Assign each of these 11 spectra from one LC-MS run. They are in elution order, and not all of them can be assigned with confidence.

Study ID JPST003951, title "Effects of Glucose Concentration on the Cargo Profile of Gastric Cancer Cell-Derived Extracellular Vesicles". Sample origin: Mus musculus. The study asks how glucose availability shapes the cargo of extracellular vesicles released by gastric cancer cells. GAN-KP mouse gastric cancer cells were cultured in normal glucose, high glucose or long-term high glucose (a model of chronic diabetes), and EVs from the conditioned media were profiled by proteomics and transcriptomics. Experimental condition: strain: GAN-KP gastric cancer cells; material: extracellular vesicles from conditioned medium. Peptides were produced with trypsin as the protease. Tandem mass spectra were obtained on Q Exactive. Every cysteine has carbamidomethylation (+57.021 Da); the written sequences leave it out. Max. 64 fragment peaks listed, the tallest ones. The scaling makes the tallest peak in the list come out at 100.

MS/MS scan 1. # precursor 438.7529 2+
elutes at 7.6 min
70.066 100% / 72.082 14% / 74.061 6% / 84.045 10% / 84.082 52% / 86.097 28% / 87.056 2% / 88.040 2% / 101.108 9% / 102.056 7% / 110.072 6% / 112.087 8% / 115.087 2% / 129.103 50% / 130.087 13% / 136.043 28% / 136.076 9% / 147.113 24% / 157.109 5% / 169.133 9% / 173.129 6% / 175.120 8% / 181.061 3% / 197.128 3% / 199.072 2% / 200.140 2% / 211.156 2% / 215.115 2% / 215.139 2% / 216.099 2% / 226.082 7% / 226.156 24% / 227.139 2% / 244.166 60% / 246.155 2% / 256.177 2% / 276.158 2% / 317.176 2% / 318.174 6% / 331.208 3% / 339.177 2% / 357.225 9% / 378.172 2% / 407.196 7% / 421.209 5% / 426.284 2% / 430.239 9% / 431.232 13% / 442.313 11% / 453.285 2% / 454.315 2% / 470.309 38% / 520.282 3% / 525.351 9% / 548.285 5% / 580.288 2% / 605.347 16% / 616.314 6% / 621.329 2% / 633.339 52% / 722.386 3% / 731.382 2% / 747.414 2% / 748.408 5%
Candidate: not identified

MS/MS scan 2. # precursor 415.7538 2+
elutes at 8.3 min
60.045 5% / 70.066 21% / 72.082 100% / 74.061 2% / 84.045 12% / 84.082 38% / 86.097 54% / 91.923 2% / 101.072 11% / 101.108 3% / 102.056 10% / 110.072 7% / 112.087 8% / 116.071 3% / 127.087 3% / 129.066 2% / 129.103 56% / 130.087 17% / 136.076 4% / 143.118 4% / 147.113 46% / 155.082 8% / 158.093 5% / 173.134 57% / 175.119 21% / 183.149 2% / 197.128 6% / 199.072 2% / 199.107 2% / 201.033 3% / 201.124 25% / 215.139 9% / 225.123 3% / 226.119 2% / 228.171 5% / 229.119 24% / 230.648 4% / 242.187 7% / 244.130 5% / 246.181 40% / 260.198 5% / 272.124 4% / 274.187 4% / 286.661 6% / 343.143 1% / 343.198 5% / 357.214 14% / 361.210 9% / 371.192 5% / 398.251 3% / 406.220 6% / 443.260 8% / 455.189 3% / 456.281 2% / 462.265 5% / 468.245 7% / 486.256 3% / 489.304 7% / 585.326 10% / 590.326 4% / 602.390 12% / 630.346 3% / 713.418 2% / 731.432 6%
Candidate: VEIKDVK (95%)
Modified residues: none
Residues whose order the peaks leave open: none
Matched peaks: 72.082 (immonium V), 84.045 (immonium E-H2O), 84.082 (immonium K-NH3), 86.097 (immonium L/I), 101.108 (immonium K), 102.056 (immonium E), 129.103 (y1-H2O), 130.087 (y1-NH3), 147.113 (y1), 201.124 (a2), 228.171 (y2-H2O), 229.119 (b2), 242.187 (internal IK), 244.130 (internal KD), 246.181 (y2), 343.198 (y3-H2O), 357.214 (y6-H2O²⁺), 361.210 (y3), 456.281 (internal IKDV), 486.256 (internal EIKD), 489.304 (y4), 585.326 (b5), 602.390 (y5), 713.418 (y6-H2O), 731.432 (y6)

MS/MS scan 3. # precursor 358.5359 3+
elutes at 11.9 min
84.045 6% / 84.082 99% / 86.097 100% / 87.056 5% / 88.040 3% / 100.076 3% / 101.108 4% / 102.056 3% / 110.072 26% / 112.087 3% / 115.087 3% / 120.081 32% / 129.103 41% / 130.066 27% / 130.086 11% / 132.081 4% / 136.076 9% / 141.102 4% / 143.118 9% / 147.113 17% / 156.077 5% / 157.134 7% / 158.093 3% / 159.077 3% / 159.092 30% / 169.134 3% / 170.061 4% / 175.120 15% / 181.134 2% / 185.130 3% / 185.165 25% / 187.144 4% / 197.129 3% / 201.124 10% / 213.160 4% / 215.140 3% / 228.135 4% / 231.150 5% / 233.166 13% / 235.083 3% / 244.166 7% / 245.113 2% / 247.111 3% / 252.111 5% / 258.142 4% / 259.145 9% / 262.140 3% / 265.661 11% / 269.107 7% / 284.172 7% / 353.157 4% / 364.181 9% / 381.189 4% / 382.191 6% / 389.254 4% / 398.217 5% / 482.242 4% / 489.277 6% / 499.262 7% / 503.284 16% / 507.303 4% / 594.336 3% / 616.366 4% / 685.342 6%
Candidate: KFIWTNHK (90%)
Modified residues: none
Residues whose order the peaks leave open: K1-I3
Matched peaks: 84.082 (immonium K-NH3), 86.097 (immonium L/I), 87.056 (immonium N), 101.108 (a1), 110.072 (immonium H), 120.081 (immonium F), 129.103 (y1-H2O), 130.086 (y1-NH3), 147.113 (y1), 159.092 (immonium W), 259.145 (b2-NH3), 284.172 (y2), 353.157 (internal TNH), 381.189 (y3-NH3), 389.254 (b3), 398.217 (y3), 499.262 (y4), 685.342 (y5)

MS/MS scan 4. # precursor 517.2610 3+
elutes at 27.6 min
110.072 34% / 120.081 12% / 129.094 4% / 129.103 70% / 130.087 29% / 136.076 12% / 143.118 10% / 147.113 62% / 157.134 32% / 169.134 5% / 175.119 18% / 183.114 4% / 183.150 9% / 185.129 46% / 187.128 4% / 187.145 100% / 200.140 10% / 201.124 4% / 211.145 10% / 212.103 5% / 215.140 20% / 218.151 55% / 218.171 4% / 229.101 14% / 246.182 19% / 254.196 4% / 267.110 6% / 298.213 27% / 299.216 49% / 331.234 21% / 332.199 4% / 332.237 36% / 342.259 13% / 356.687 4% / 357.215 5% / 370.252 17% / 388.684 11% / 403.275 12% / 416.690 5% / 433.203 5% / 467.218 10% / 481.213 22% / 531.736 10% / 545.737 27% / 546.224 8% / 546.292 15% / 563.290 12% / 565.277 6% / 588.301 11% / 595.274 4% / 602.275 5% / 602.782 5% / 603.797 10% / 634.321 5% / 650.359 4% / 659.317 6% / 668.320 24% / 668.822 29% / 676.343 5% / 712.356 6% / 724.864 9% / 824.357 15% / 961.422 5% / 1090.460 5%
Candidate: TLEDRFFEHEVK (95%)
Modified residues: none
Residues whose order the peaks leave open: R5-E10
Matched peaks: 110.072 (immonium H), 120.081 (immonium F), 129.103 (y1-H2O), 130.087 (y1-NH3), 147.113 (y1), 187.145 (a2), 215.140 (b2), 246.182 (y2), 357.215 (y3-H2O), 546.292 (y8²⁺), 603.797 (y9²⁺), 659.317 (y10-H2O²⁺), 668.320 (y10²⁺), 668.822 (y10²⁺ 13C), 724.864 (y11²⁺)

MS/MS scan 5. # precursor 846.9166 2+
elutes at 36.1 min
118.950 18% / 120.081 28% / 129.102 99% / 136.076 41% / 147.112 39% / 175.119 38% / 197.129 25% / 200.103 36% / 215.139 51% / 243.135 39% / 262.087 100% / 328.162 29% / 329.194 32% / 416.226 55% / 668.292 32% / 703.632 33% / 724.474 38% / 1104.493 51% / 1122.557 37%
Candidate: unassigned

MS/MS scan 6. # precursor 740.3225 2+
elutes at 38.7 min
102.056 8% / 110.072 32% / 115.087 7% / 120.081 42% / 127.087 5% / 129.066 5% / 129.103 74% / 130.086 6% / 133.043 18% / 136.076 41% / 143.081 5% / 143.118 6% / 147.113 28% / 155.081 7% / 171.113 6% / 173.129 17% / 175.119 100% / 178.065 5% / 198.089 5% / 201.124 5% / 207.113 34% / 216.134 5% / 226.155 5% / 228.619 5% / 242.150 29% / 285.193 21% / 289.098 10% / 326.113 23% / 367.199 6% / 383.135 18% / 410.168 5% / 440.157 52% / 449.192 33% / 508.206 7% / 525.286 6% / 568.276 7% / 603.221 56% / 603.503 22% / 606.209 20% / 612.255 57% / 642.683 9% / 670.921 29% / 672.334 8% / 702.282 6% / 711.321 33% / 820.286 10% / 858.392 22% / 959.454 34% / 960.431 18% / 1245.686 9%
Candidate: no reliable match

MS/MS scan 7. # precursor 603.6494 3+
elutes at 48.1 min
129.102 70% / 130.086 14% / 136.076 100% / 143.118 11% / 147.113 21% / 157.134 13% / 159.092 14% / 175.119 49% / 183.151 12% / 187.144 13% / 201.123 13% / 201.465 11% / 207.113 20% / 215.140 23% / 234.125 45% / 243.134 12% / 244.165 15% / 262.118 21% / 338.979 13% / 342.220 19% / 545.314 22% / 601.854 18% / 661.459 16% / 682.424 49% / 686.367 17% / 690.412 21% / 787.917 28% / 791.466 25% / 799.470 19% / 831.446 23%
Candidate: unidentified

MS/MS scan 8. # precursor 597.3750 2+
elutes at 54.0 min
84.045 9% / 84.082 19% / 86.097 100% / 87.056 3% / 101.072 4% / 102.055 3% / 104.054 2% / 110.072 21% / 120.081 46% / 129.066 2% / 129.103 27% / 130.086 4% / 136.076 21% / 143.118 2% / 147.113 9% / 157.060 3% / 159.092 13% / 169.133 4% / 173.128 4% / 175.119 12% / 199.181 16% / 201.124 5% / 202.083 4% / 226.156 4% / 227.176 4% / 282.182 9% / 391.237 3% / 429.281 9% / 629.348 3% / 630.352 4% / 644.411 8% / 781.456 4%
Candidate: none found

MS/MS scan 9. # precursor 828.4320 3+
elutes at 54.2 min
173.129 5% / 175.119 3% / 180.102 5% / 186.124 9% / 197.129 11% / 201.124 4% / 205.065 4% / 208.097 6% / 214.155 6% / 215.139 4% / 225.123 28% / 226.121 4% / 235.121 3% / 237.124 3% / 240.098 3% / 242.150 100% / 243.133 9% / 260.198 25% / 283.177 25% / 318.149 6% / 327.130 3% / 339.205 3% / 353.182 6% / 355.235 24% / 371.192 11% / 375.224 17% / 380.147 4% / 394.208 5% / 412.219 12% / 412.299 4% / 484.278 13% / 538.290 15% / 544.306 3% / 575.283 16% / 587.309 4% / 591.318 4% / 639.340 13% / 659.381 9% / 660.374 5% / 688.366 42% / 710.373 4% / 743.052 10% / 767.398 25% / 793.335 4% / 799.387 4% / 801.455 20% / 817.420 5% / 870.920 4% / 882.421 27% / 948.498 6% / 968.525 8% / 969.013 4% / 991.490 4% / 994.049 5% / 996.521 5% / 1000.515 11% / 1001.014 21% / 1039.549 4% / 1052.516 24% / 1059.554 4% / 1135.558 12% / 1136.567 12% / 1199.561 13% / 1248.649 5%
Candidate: no peptide assigned

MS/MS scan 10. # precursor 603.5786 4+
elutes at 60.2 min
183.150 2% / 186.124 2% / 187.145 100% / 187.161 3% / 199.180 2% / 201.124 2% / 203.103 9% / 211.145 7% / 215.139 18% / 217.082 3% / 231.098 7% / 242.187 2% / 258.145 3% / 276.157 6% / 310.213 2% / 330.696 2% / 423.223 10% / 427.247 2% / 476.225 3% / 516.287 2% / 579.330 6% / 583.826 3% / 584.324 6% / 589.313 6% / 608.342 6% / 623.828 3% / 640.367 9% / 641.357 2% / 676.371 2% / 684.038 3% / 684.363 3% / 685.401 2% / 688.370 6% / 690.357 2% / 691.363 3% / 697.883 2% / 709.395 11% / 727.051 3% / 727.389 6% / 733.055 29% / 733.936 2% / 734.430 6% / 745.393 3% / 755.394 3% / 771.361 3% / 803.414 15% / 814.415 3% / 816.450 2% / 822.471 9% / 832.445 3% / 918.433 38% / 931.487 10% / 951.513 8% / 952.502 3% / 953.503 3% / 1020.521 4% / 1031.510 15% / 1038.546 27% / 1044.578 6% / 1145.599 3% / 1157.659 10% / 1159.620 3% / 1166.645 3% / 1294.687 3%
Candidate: no reliable match

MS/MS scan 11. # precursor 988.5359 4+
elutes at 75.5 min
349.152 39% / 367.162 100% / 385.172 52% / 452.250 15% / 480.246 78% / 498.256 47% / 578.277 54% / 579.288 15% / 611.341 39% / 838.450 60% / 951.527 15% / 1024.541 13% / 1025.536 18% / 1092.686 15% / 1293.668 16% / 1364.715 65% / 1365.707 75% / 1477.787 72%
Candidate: unidentified